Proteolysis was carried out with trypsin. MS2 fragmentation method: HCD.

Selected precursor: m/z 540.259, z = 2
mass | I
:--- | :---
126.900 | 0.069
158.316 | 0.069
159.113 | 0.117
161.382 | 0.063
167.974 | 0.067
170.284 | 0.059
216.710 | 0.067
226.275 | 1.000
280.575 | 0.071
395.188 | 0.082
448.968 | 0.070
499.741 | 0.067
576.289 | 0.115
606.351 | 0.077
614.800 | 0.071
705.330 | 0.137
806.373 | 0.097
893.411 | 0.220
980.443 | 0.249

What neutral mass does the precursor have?
First m/z − 1.00728, then × 2: 1078.503 Da.

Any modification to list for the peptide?
No reportable modification.

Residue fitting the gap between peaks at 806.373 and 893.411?
The spacing of 87.038 matches serine (S), whose residue mass is 87.032.

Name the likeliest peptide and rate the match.
1. VSSTETHYR: high, 99%

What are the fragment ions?
576.289 [y4]; 705.330 [y5]; 806.373 [y6]; 893.411 [y7]; 980.443 [y8]; 159.113 [a2]